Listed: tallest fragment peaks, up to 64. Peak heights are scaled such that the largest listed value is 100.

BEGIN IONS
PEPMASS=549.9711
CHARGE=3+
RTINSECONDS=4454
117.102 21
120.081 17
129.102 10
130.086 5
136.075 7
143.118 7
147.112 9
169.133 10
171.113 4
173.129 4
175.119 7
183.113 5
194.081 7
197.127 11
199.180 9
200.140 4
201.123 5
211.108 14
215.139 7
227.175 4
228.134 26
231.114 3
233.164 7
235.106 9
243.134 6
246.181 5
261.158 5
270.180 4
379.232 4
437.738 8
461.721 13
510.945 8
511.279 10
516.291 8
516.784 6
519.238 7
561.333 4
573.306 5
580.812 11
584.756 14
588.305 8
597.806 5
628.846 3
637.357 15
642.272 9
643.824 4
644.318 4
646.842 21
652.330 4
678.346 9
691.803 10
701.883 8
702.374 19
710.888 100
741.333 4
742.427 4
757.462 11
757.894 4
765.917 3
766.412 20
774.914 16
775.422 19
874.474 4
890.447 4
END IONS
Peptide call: VQFLELNMRRDVK
Probability correct: 99%
Also possible: -
Calculated mass: 1646.8926 Da | Error: -0.7 ppm | Cleavages seen: 7 of 12 | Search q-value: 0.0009 | Protein's organism: Mus musculus | Order not fixed by the main ion series: L6-D11
Ion assignments: 147.112 is y1, 246.181 is y2, 516.291 is y8^2+, 580.812 is y9^2+, 637.357 is y10^2+, 710.888 is y11^2+, 774.914 is y12^2+, 228.134 is b2, 129.102 is y1-H2O, 130.086 is y1-NH3, 628.846 is y10-NH3^2+, 701.883 is y11-H2O^2+, 702.374 is y11-NH3^2+, 765.917 is y12-H2O^2+, 211.108 is b2-NH3, 200.140 is a2, 215.139 is internal LE-CO, 233.164 is internal FL-CO, 243.134 is internal LE, 261.158 is internal FL, 120.081 is immonium F, 775.422 is y12^2+ isotope

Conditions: Sample origin: Mus musculus. Sample details: material: retina; genotype: wild type; health: healthy; time: postnatal day 38; setting: dark rearing to postnatal day 28, then cyclic light rearing for 9 days; sex: female. The proteins were cleaved with trypsin. For these measurements the instrument was Q Exactive and fragmentation was done by HCD.